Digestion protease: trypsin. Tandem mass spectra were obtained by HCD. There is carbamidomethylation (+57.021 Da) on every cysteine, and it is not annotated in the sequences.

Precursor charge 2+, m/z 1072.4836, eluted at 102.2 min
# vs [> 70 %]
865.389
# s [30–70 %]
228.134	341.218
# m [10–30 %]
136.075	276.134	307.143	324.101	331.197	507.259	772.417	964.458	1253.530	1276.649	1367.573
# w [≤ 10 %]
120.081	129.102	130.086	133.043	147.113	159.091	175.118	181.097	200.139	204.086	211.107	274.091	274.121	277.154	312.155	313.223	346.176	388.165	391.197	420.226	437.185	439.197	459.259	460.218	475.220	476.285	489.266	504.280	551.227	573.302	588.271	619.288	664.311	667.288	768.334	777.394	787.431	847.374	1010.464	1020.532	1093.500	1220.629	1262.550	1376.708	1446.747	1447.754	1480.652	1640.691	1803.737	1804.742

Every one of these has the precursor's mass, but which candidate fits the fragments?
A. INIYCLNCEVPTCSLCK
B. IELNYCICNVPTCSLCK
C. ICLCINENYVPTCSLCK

Option A, INIYCLNCEVPTCSLCK. Matched ions (b and y): 19 for A, 8 for B and 9 for C.

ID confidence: 99%
Peaks accounted for: y1-H2O (129.102), y1-NH3 (130.086), Imm-C(cam) (133.043), Imm-Y (136.075), y1 (147.113), a2 (200.139), b2-NH3 (211.107), b2 (228.134), internal-CL (274.121), internal-IY (277.154), y2 (307.143), a3 (313.223), internal-YC (324.101), b3 (341.218), internal-CLN (388.165), internal-NIY (391.197), y3 (420.226), internal-IYC (437.185), a4 (476.285), b4 (504.280), y4 (507.259), internal-NIYC (551.227), b5 (664.311), y5 (667.288), y6 (768.334), b6 (777.394), y7-H2O (847.374), y7 (865.389), y8 (964.458), y9 (1093.500), y10 (1253.530), b10-NH3 (1262.550), y11 (1367.573), y12 (1480.652), y13 (1640.691), y14 (1803.737), y14 M+1 (1804.742)